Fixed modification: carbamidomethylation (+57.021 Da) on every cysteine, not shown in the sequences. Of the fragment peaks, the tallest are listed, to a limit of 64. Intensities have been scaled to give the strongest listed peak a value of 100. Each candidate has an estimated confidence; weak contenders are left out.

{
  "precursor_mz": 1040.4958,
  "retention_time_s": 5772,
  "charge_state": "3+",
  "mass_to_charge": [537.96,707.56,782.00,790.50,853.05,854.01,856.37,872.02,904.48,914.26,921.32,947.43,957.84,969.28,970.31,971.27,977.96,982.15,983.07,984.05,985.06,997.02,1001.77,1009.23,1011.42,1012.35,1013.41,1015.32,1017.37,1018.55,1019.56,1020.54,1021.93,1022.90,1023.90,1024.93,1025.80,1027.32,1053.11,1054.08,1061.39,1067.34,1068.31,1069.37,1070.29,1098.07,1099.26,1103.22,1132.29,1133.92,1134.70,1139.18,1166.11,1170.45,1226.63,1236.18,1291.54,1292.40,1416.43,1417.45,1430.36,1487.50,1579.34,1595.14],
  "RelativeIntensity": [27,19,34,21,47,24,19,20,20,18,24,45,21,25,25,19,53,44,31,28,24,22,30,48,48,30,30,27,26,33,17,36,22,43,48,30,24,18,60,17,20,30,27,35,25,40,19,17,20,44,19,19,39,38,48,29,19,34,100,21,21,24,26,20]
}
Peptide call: KIEDAIEEAIQWLDGNQLAEADEFEDK (strong, 90%)
Modified residues: none
Theoretical neutral mass: 3118.4619 Da
Bond coverage: 9 of 26
Peak identities:
537.96: y4
782.00: y6
790.50: y14++
853.05: y7
854.01: y7 13C
856.37: b15++
977.96: b17++
982.15: y8
983.07: y8 13C
1053.11: y9
1054.08: y9 13C
1069.37: b19++
1133.92: b20++
1166.11: y10
1226.63: b22++
1291.54: b23++

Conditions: Enzymatic digestion was performed using trypsin. Dissociation method: CID. Fragment masses are of low resolution, good to about 0.5 m/z.